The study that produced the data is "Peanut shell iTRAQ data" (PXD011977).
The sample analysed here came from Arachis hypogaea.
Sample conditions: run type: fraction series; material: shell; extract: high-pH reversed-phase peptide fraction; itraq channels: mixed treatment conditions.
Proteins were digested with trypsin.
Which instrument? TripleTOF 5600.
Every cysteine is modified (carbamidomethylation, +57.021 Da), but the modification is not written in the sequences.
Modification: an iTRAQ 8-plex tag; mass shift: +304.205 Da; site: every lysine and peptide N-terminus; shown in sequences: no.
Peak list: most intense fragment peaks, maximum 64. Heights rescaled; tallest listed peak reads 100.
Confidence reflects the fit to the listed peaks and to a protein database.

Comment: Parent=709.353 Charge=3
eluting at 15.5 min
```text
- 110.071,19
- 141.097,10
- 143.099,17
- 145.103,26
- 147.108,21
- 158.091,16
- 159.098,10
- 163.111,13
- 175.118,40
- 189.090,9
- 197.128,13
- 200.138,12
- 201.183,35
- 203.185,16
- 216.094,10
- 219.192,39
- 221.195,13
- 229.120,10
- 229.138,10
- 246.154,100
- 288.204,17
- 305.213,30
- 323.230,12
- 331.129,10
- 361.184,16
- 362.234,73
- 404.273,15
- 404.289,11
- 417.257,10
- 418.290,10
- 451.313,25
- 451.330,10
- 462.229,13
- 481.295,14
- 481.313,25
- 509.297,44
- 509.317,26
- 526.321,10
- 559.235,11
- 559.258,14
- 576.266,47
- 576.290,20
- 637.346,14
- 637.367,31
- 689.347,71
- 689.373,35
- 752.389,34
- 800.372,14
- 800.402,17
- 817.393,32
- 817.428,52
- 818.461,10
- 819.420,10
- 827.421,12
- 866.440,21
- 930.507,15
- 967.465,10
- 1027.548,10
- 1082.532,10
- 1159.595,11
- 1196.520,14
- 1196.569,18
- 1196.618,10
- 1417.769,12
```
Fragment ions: y1 (175.118), y2 (246.154), y3 (361.184), y4 (462.229), y5 (576.266), y6 (689.347), y7 (817.428), y8 (930.507), b1 (362.234), b2 (509.297), b3 (637.367), b4 (752.389), b5 (866.440), b6 (967.465), b8 (1196.569), y1-NH3 (158.091), y7-NH3 (800.402), y14-H2O^2+ (800.372), a2 (481.313), intact tag (305.213)
Call: GFQDNTDNIQINTDAR [secure]
Modified residues: only the fixed ones; Intensity explained: 50%